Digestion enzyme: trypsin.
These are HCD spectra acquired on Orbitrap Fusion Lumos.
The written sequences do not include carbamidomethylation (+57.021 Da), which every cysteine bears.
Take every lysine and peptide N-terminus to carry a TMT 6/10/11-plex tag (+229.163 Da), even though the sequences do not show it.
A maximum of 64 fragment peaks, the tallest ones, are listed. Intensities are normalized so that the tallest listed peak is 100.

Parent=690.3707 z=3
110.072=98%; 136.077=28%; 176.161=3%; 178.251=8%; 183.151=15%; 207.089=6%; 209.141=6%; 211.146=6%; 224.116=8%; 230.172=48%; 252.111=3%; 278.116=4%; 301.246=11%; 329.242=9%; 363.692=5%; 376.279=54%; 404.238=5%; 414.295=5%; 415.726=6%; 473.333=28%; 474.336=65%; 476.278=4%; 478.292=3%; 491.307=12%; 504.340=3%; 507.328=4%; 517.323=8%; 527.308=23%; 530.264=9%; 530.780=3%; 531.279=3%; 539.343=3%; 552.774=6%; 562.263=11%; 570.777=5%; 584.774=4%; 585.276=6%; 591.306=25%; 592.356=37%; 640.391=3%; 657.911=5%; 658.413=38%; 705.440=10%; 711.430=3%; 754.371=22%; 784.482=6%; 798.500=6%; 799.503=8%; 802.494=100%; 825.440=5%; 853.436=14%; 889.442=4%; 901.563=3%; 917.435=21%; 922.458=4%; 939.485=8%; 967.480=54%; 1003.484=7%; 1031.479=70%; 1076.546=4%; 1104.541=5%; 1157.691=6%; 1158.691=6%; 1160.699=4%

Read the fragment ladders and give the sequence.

For precursor m/z 690.3707 and charge 3+: neutral mass 2068.090 Da.

y ladder (C-terminus first), start = water + proton (19.018):
y1 376.279: +357.261 = K(+229.16)
y2 491.307: +115.028 = D
y3 592.356: +101.049 = T
y4 705.440: +113.084 = L/I
y5 802.494: +97.054 = P
y6 901.563: +99.069 = V
Last y -> MH+ (whole peptide): 1167.53 = an open gap

b series | from N-terminus | start H+ (1.007):
b1 329.242: +328.235 = V with the terminal +229.16
b2 476.278: +147.036 = M(+15.99)
b3 591.306: +115.028 = D
b4 754.371: +163.065 = Y
b5 917.435: +163.064 = Y
b6 1031.479: +114.044 = N

Joining the ladders at b 1031.479 and y 901.563: 137.06 = H

The peptide that matches is VM(+15.99)DYYNHVPITDK, with a calculated mass of 2068.071 Da. Note that the steps do not separate L from I.

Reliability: 0.99
What each peak is:
110.072 → imm(H)
136.077 → imm(Y)
183.151 → internal PI-CO
211.146 → internal PI
224.116 → internal NH-CO
230.172 → whole tag
252.111 → internal NH
278.116 → internal YN
301.246 → a1
329.242 → b1
376.279 → y1
476.278 → b2
491.307 → y2
527.308 → b3-CH4SO
584.774 → b7²⁺
585.276 → b7²⁺ M+1
591.306 → b3
592.356 → y3
705.440 → y4
754.371 → b4
784.482 → y5-H2O
802.494 → y5
853.436 → b5-CH4SO
889.442 → a5
901.563 → y6
917.435 → b5
967.480 → b6-CH4SO
1003.484 → a6
1031.479 → b6
1104.541 → b7-CH4SO